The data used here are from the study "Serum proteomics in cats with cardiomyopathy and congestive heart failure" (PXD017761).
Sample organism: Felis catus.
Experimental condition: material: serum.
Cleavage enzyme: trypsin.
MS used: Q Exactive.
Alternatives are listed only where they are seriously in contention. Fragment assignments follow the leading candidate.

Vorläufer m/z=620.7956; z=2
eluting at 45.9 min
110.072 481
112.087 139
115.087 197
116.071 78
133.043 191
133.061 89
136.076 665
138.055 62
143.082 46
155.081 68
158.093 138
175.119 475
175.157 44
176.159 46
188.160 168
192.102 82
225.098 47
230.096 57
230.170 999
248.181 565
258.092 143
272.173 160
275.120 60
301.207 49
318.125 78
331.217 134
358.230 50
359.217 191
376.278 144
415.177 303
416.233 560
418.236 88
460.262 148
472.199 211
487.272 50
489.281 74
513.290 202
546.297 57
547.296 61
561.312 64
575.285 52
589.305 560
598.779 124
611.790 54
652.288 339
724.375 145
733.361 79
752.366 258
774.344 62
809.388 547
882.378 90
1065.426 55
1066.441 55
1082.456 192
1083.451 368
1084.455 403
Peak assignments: 175.119 -> y1 +R | 652.288 -> y5 | 882.378 -> y7 +TE | 359.217 -> b1 +[TMT6plex]-E | 460.262 -> b2 +T | 589.305 -> b3 +E | 752.366 -> b4 +Y | 809.388 -> b5 +G | 158.093 -> y1-NH3 | 318.125 -> y2-NH3 | 415.177 -> y3-NH3 | 472.199 -> y4-NH3 | 331.217 -> a1 | 561.312 -> a3 | 724.375 -> a4 | 611.790 -> prec-H2O^2 | 112.087 -> immonium R-NH3 | 133.043 -> immonium C(cam) | 136.076 -> immonium Y | 230.170 -> whole tag
Leading candidate: [TMT6plex]-ETEYGPC[Carbamidomethyl]R
ID confidence: high, 98%
PTMs: a TMT 6/10/11-plex tag on the N-terminus and carbamidomethylation on C7; Formula: C49[13C]4H82N13[15N]O18S; Calculated mass: 1239.5757 Da; Precursor neutral mass: 1239.577 Da; Residues the ladder does not order: P6-C7